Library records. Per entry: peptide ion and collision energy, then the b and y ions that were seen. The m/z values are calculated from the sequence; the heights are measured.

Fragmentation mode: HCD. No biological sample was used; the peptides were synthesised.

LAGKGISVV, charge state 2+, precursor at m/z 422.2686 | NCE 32
118.086;1.000(y1) 185.128;0.300(b2) 217.155;0.160(y2) 242.150;0.050(b3) 304.187;0.020(y3)
370.245;0.090(b4) 427.266;0.430(b5) 474.292;0.040(y5) 540.350;0.190(b6) 602.387;0.050(y6)
627.382;0.590(b7) 659.409;0.320(y7) 726.451;0.140(b8) 730.446;0.350(y8)

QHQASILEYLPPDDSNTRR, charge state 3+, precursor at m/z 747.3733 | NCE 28
175.119;0.110(y1) 266.125;0.100(b2) 317.175;0.120(y5(2+)) 374.688;0.110(y6(2+)) 394.183;0.030(b3)
529.255;0.350(y9(2+)) 585.797;0.050(y10(2+)) 667.328;0.110(y11(2+)) 731.850;0.090(y12(2+)) 746.875;1.000(b13(2+))
748.370;0.070(y6) 788.392;0.200(y13(2+)) 844.934;0.090(y14(2+)) 888.450;0.260(y15(2+)) 923.968;0.330(y16(2+))
987.998;0.510(y17(2+)) 1057.502;0.070(y9)

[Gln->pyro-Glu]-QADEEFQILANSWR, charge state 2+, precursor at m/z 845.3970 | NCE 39
175.119;0.360(y1) 183.076;0.100(b2) 298.103;0.450(b3) 361.198;0.160(y2) 427.146;0.470(b4)
448.230;0.220(y3) 556.189;0.450(b5) 562.273;0.340(y4) 633.310;0.700(y5) 703.257;0.080(b6)
746.394;1.000(y6) 859.478;0.630(y7) 944.400;0.040(b8) 987.537;0.450(y8) 1134.605;0.340(y9)
1263.648;0.050(y10)

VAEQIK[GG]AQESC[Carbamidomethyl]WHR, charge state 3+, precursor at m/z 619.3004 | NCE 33
171.113;0.700(b2) 175.119;0.470(y1) 300.155;0.110(b3) 312.178;0.330(y2) 373.164;0.080(y5(2+))
428.214;0.140(b4) 498.257;0.340(y3) 501.714;0.060(y7(2+)) 537.233;0.140(y8(2+)) 541.298;0.110(b5)
658.288;0.990(y4) 714.844;0.440(y10(2+)) 745.320;0.610(y5) 778.873;0.180(y11(2+)) 843.394;0.290(y12(2+))
874.362;0.670(y6) 878.913;0.450(y13(2+)) 1002.421;0.680(y7) 1073.458;1.000(y8) 1315.596;0.300(y9)
1428.680;0.100(y10)

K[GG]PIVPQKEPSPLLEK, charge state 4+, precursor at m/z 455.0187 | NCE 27
147.113;0.090(y1) 276.155;0.070(y2) 276.679;0.030(b4(2+)) 300.192;0.370(y5(2+)) 340.198;0.150(b2)
389.239;0.230(y3) 392.234;0.020(y7(2+)) 422.575;0.280(y11(3+)) 439.250;0.030(b11(3+)) 453.282;1.000(b3)
455.598;0.030(y12(3+)) 502.324;0.150(y4) 517.803;0.210(b8(2+)) 520.803;0.030(y9(2+)) 552.350;0.360(b4)
566.330;0.070(b9(2+)) 584.832;0.030(y10(2+)) 599.376;0.390(y5) 609.846;0.280(b10(2+)) 633.359;0.830(y11(2+))
658.372;0.010(b11(2+)) 682.893;0.040(y12(2+)) 686.408;0.020(y6) 714.914;0.020(b12(2+)) 739.435;0.010(y13(2+))
777.462;0.040(b6) 783.461;0.140(y7) 912.504;0.060(y8) 1034.599;0.010(b8) 1040.599;0.090(y9)

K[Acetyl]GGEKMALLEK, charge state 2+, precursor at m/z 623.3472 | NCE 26
147.113;0.820(y1) 228.134;0.220(b2) 276.155;0.860(y2) 285.156;0.170(b3) 372.689;0.030(b7(2+))
389.239;0.430(y3) 414.198;0.280(b4) 429.231;0.170(b8(2+)) 485.773;0.210(b9(2+)) 502.324;0.170(y4)
509.784;0.180(y9(2+)) 538.294;0.390(y10(2+)) 542.293;0.110(b5) 550.294;0.200(b10(2+)) 573.361;0.170(y5)
673.334;0.200(b6) 704.401;0.230(y6) 744.371;0.330(b7) 832.496;0.300(y7) 857.455;0.830(b8)
961.539;0.090(y8) 970.539;1.000(b9) 1018.560;0.330(y9) 1075.582;0.370(y10) 1099.582;0.960(b10)

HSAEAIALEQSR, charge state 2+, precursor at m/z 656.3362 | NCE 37
175.119;0.320(y1) 225.098;0.900(b2) 262.151;0.080(y2) 296.135;0.090(b3) 390.210;0.220(y3)
425.178;0.130(b4) 496.215;0.150(b5) 519.252;0.110(y4) 609.299;0.080(b6) 632.336;0.180(y5)
680.336;0.100(b7) 703.373;0.480(y6) 793.420;0.020(b8) 816.457;0.330(y7) 887.495;0.500(y8)
1016.537;0.350(y9) 1087.574;0.770(y10) 1174.606;1.000(y11)

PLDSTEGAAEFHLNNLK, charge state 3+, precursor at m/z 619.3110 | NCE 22
211.144;0.222(b2) 326.171;0.111(b3) 607.320;0.222(y11(2+)) 765.881;0.222(y14(2+)) 823.394;1.000(y15(2+))
879.936;0.222(y16(2+))

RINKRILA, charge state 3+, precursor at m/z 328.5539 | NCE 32
203.139;0.080(y2) 270.192;0.270(b2) 334.719;1.000(b5(2+)) 384.235;0.120(b3) 391.261;0.280(b6(2+))
472.324;0.150(y4) 512.330;0.140(b4) 600.419;0.080(y5) 714.462;0.040(y6)

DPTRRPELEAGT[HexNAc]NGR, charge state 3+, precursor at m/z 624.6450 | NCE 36
175.119;1.000(y1) 426.720;0.500(b7(2+)) 701.850;0.500(y11(2+)) 707.332;0.500(y5) 1020.496;0.500(y8)
1246.591;0.500(y10)

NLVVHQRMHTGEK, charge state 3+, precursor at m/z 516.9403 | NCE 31
147.113;0.050(y1) 228.134;0.210(b2) 327.203;0.100(b3) 333.177;0.040(y3) 434.225;0.080(y4)
493.745;0.050(y8(2+)) 562.275;0.370(y9(2+)) 571.283;0.030(y5) 611.809;0.630(y10(2+)) 661.343;1.000(y11(2+))
701.854;0.030(b12(2+)) 702.324;0.030(y6) 717.885;0.090(y12(2+)) 858.425;0.010(y7) 986.484;0.060(y8)
1123.542;0.030(y9)

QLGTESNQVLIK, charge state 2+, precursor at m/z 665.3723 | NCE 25
147.113;0.688(y1) 242.150;0.450(b2) 260.197;0.350(y2) 299.171;0.050(b3) 373.281;0.262(y3)
400.219;0.062(b4) 472.349;0.100(y4) 529.262;0.075(b5) 600.408;0.100(y5) 714.451;0.200(y6)
801.483;0.775(y7) 930.525;0.425(y8) 957.464;0.088(b9) 1070.548;0.075(b10) 1088.595;1.000(y10)
1201.679;0.112(y11)

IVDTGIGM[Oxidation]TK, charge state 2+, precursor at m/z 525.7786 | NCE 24
147.113;0.020(y1) 213.160;0.390(b2) 248.160;0.010(y2) 328.187;0.100(b3) 429.234;0.040(b4)
452.217;0.110(y4) 469.237;0.030(y9(2+)) 486.256;0.030(b5) 565.301;0.050(y5) 599.340;0.030(b6)
622.323;0.150(y6) 723.371;0.170(y7) 838.398;1.000(y8) 937.466;0.150(y9)

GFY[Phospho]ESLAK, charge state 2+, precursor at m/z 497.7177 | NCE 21
147.113;0.110(y1) 205.097;0.260(b2) 218.150;0.120(y2) 331.234;0.040(y3) 418.266;0.100(y4)
448.127;0.170(b3) 469.207;0.310(y7(2+)) 547.309;0.200(y5) 577.169;0.050(b4) 664.201;0.030(b5)
777.286;0.030(b6) 790.338;1.000(y6) 848.323;0.050(b7)